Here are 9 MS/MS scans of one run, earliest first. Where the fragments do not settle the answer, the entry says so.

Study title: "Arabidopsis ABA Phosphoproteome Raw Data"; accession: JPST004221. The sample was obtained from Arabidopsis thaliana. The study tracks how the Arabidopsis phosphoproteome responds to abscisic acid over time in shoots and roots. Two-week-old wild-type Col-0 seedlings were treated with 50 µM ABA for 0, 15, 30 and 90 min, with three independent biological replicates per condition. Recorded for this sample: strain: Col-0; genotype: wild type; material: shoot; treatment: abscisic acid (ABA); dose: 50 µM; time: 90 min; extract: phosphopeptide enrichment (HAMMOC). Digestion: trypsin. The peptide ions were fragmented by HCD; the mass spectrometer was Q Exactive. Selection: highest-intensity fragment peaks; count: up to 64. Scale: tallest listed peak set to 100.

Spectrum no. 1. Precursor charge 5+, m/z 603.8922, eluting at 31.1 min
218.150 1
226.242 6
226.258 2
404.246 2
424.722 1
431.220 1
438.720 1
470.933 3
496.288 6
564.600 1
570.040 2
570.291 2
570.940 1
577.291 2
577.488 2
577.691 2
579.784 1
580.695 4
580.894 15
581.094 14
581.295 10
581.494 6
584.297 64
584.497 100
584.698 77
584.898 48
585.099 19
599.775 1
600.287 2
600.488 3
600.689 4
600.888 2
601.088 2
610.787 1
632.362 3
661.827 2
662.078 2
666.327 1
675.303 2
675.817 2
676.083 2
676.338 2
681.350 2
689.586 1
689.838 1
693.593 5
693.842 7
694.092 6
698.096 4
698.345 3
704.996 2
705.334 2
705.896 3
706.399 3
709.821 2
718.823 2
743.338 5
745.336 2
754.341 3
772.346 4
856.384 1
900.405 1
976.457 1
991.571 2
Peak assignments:
- y2 +AK, 218.15
- y13(2+), 681.35
- b7(2+), 438.72
- b10(2+) +TDQ, 610.79
- b11(2+) +E, 675.30
- b12(2+) +S, 718.82
- b13(2+) +A, 754.34
- b15(2+) +FG, 856.38
- y8-98(2+), 404.25
- y10-98, 991.57
- y10-98(2+), 496.29
- y13-98(2+), 632.36
- y14-98(2+), 705.90
- b12-18(2+), 709.82
- b13-18(2+), 745.34
- precursor-98(5+), 584.30
- precursor-18(5+), 600.29
- precursor-17(5+), 600.49
- precursor-98(5+) isotope, 584.50
- precursor-98(5+) 2nd isotope, 584.70
- precursor-98(5+) 3rd isotope, 584.90
- precursor-17(5+) isotope, 600.69
- precursor-17(5+) 2nd isotope, 600.89
- precursor-17(5+) 3rd isotope, 601.09
- y14-98(2+) isotope, 706.40
ID: KQQEQPHTDQESAFGSKPSPARPVS(ph)AK (prob. 0.45); else KQQEQPHTDQESAFGSKPS(ph)PARPVSAK (prob. 0.40)
Same sequence; the site is what is uncertain.

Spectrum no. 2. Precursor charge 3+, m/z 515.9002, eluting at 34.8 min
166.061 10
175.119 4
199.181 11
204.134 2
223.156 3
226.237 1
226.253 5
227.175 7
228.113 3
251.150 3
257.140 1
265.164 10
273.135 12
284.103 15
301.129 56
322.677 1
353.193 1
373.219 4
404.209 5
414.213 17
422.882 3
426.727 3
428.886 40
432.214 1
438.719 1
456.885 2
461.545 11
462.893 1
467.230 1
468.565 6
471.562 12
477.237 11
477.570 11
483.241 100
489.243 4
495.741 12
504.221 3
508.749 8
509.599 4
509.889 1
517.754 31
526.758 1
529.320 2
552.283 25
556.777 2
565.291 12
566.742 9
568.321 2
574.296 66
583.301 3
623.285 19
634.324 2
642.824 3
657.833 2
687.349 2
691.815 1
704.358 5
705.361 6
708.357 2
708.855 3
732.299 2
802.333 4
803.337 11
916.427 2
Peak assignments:
- y1 +R, 175.12
- y3 +PT, 373.22
- y4 +R, 529.32
- y4(2+), 265.16
- y5(2+) +D, 322.68
- y6(2+) +Y, 404.21
- y9(2+) +GTS(ph), 566.74
- y10(2+) +L, 623.29
- y11(2+) +H, 691.82
- y11(3+), 461.55
- b2 +YH, 301.13
- b3 +L, 414.21
- y7-98(2+), 438.72
- y8-98(2+), 489.24
- y9-98(2+), 517.75
- y10-98(2+), 574.30
- y11-98(2+), 642.82
- a2, 273.14
- precursor-98(3+), 483.24
- HL-28 internal, 223.16
- HL internal, 251.15
ID: YHLGTS(ph)YDRPTR (prob. 0.95)
Chemical formula: C64H97N20O23P | Bond coverage: 8 of 11 | Residues the ladder does not order: G4-S6, P10-T11

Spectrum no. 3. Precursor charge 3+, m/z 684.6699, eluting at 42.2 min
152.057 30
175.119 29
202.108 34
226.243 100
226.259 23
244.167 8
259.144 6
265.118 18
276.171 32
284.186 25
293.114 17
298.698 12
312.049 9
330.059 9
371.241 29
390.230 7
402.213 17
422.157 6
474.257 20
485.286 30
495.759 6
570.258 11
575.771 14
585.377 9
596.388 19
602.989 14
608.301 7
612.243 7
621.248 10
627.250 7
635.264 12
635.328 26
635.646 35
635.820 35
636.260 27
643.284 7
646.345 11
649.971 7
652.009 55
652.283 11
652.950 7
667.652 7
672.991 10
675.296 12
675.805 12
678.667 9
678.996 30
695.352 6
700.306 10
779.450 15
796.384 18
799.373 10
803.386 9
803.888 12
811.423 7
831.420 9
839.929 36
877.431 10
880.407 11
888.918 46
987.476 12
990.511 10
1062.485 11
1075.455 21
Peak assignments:
- y1 +R, 175.12
- y3 +PV, 371.24
- y5 +PK, 596.39
- y5(2+), 298.70
- y7 +NS(ph), 877.43
- y8 +I, 990.51
- y8(2+), 495.76
- y12(2+), 695.35
- y14(2+) +SE, 803.39
- y16(2+) +GN, 888.92
- y17(3+) +K, 635.65
- b2 +FK, 276.17
- b10, 1062.49
- y7-98, 779.45
- y7-98(2+), 390.23
- y15-98(2+), 811.42
- y16-98(2+), 839.93
- y16-17(2+), 880.41
- b2-17, 259.14
- precursor-98(3+), 652.01
- precursor-18(3+), 678.67
- precursor-17(3+), 679.00
- y14(2+) isotope, 803.89
ID: FKGNSEDNGLINS(ph)PKPVR (prob. 0.99)
Chemical formula: C85H139N26O31P | Bond coverage: 9 of 17 | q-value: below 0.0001 | Residues the ladder does not order: G3-N4, S5-E6, D7-L10, N12-S13, P14-K15, P16-V17

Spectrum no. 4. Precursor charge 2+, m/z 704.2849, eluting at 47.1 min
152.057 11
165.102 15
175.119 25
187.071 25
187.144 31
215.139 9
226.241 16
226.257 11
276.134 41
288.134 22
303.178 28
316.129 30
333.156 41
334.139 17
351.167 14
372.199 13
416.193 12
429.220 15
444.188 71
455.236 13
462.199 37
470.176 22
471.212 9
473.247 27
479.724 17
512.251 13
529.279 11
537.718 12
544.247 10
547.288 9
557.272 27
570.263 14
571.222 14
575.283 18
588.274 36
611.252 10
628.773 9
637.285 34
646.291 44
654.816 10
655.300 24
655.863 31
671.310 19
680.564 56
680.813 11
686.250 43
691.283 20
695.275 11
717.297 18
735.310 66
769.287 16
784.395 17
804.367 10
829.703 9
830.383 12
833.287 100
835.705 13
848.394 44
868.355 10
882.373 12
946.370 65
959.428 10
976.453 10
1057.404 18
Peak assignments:
- y1 +R, 175.12
- y2 +Q, 303.18
- y3 +S(ph), 470.18
- y4 +T, 571.22
- y5 +D, 686.25
- y6 +M(ox), 833.29
- y7 +I, 946.37
- y8(2+) +Q, 537.72
- y9(2+) +F, 611.25
- b2 +EG, 187.07
- b3 +F, 334.14
- b4 +Q, 462.20
- b5 +I, 575.28
- y3-98, 372.20
- y4-98, 473.25
- y5-98, 588.27
- y6-98, 735.31
- y6-64, 769.29
- y7-98, 848.39
- y7-64, 882.37
- y8-98, 976.45
- y8-17, 1057.40
- b3-18, 316.13
- b4-18, 444.19
- b5-18, 557.27
- a5, 547.29
- precursor-98(2+), 655.30
- precursor-18(2+), 695.28
- FQ internal, 276.13
- GFQ internal, 333.16
ID: EGFQIM(ox)DTS(ph)QR (prob. 0.99)
Chemical formula: C54H87N16O24PS | Bond coverage: 9 of 10 | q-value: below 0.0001 | Residues the ladder does not order: E1-G2

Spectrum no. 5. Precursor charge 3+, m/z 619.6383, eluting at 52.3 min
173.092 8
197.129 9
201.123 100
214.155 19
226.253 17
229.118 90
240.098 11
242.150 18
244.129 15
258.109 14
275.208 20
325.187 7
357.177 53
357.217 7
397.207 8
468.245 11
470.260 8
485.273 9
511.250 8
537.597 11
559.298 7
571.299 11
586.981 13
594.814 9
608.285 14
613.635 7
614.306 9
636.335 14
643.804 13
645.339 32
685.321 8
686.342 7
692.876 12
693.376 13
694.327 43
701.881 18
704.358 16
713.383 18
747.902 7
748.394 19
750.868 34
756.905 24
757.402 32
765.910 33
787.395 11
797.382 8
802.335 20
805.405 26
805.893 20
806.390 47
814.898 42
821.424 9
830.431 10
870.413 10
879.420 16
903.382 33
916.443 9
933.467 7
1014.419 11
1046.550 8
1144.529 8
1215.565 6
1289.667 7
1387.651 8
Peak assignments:
- y2 +KK, 275.21
- y7, 802.34
- y8 +T, 903.38
- y10 +LQ, 1144.53
- y11 +A, 1215.57
- y11(2+), 608.29
- y12(2+) +A, 643.80
- y13 +T, 1387.65
- y13(2+), 694.33
- y14(2+) +I, 750.87
- y15(2+) +Q, 814.90
- y16(2+) +E, 879.42
- b2 +VE, 229.12
- b3 +Q, 357.18
- b4 +I, 470.26
- b7 +TAA, 713.38
- y7-98, 704.36
- y8-98, 805.41
- y9-98, 933.47
- y9-17, 1014.42
- y10-98, 1046.55
- y11-98(2+), 559.30
- y12-98(2+), 594.81
- y13-98, 1289.67
- y13-98(2+), 645.34
- y13-18(2+), 685.32
- y14-98(2+), 701.88
- y15-98(2+), 765.91
- y15-18(2+), 805.89
- y15-17(2+), 806.39
- y16-98(2+), 830.43
- y16-18(2+), 870.41
- a2, 201.12
- precursor-98(3+), 586.98
- precursor-18(3+), 613.64
- TA internal, 173.09
- QI-28 internal, 214.16
- EQ-18 internal, 240.10
- QI internal, 242.15
- DK internal, 244.13
- EQ internal, 258.11
ID: VEQITAALQTGTS(ph)SDKK (prob. 0.45); else VEQITAALQTGTSS(ph)DKK (prob. 0.40); else VEQITAALQTGT(ph)SSDKK (prob. 0.10)
Same sequence; the site is what is uncertain.

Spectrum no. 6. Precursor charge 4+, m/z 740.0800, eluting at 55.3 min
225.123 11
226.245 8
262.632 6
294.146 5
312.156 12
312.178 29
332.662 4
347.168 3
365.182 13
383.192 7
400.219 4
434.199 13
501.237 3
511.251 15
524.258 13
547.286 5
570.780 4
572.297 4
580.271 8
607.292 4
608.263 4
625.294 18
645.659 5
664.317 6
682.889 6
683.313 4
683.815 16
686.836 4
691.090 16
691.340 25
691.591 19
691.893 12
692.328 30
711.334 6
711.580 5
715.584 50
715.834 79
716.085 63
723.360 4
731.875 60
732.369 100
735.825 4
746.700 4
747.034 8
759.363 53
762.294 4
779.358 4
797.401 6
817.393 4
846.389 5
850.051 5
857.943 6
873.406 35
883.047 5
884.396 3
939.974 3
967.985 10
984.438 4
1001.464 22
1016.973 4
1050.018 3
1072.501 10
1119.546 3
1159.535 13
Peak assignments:
- y2 +HR, 312.18
- y4 +PD, 524.26
- y4(2+), 262.63
- y6 +GT(ph), 762.29
- y14(2+), 846.39
- b18(2+), 1016.97
- y5-98, 607.29
- y6-98, 664.32
- y6-98(2+), 332.66
- y8-98, 884.40
- y14-98(2+), 797.40
- b16-98(2+), 857.94
- b18-98(2+), 967.99
- precursor-98(4+), 715.58
- precursor-17(4+), 735.83
- precursor-98(4+) isotope, 715.83
- precursor-98(4+) 2nd isotope, 716.09
ID: (pyro)-QPAS(ph)ERVPNSHPRPPVYGYGT(ph)PDHR (prob. 0.60); else (pyro)-QPASERVPNS(ph)HPRPPVYGYGT(ph)PDHR (prob. 0.30)
Same sequence; the site is what is uncertain.

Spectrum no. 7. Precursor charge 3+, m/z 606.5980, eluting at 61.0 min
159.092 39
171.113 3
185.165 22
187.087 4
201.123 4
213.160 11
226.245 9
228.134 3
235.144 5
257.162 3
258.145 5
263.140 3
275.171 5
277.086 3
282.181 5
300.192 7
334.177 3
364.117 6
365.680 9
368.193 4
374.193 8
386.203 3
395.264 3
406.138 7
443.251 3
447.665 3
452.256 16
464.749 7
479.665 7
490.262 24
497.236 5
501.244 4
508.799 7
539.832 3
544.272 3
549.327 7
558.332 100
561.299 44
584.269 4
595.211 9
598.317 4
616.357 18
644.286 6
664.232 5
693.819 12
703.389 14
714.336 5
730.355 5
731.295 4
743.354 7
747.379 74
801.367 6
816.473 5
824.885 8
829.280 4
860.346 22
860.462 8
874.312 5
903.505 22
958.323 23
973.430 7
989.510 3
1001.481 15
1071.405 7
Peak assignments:
- y2 +QK, 275.17
- y4 +SQ, 490.26
- y5 +A, 561.30
- y6 +W, 747.38
- y6(2+), 374.19
- y7 +L, 860.46
- y8 +E, 989.51
- b2 +IN, 228.13
- b5 +S(ph)AE, 595.21
- b7 +SM(ox), 829.28
- b8 +E, 958.32
- b9 +L, 1071.41
- y2-18, 257.16
- y2-17, 258.15
- y3-17, 386.20
- y5-17, 544.27
- y6-17, 730.36
- y6-17(2+), 365.68
- b4-98, 368.19
- b5-98, 497.24
- b6-98, 584.27
- b6-18, 664.23
- b8-98, 860.35
- b9-98, 973.43
- M(ox)E internal, 277.09
- ESM(ox) internal, 364.12
- immonium W, 159.09
ID: INS(ph)AESM(ox)ELWASQQK (prob. 0.99)
Chemical formula: C73H117N20O30PS | Bond coverage: 8 of 14 | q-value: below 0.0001 | Residues the ladder does not order: I1-N2, S3-E5, S6-M7, S12-Q13, Q14-K15

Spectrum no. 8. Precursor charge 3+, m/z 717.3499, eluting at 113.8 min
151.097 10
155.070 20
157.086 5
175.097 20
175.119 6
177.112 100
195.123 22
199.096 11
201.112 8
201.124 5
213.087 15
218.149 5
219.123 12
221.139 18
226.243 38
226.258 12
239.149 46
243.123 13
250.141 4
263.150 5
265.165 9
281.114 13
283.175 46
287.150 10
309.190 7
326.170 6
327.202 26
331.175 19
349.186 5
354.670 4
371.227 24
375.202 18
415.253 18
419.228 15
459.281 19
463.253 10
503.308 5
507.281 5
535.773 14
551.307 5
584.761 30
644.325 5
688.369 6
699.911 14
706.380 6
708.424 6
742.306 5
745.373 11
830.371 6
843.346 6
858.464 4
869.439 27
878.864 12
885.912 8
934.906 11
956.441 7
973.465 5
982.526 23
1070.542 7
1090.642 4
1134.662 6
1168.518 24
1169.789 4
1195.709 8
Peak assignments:
- y2 +AK, 218.15
- y6, 742.31
- y7 +T, 843.35
- y8 +L, 956.44
- y10 +PD, 1168.52
- y10(2+), 584.76
- b6, 706.38
- b7 +Y, 869.44
- b8 +L, 982.53
- y2-17, 201.12
- y6-98, 644.33
- y7-98, 745.37
- y8-98, 858.46
- y9-98, 973.47
- y10-98, 1070.54
- y10-98(2+), 535.77
- b6-18, 688.37
- LPD internal, 326.17
ID: KFETLSYLPDLTDS(ph)ELAK (prob. 0.90)
Chemical formula: C94H149N20O35P | Bond coverage: 7 of 17 | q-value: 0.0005 | Residues the ladder does not order: K1-S6, P9-D10, D13-L16, A17-K18

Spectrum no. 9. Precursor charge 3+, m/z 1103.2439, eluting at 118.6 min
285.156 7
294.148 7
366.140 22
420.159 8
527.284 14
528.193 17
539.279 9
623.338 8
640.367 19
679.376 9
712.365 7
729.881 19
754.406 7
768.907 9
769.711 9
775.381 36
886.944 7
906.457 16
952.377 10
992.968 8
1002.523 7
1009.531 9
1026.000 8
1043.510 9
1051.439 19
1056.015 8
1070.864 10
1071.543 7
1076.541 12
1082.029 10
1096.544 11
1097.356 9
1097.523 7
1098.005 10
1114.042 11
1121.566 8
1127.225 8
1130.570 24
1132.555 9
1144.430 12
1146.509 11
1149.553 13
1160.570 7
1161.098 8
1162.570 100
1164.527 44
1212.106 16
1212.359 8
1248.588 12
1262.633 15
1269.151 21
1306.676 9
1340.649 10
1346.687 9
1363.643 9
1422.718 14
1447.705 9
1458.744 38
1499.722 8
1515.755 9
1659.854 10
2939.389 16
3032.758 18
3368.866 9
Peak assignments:
- y2 +M(ox)K, 294.15
- y8, 906.46
- y10 +NE, 1149.55
- y11 +L, 1262.63
- y13 +PV, 1458.74
- y13(2+), 729.88
- y15 +SN, 1659.85
- y16(2+) +L, 886.94
- b3 +GNI, 285.16
- b5 +LE, 527.28
- b6 +L, 640.37
- b14, 1422.72
- b6-17, 623.34
- b7-18, 679.38
ID: GNILELGPENASQVILSNPVLNEGALEELM(ox)K (prob. 0.90)
Chemical formula: C143H239N37O50S | Bond coverage: 11 of 30 | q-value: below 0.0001 | Residues the ladder does not order: G1-I3, L4-E5, G7-V14, S17-N18, P19-V20, N22-E23, G24-L29, M30-K31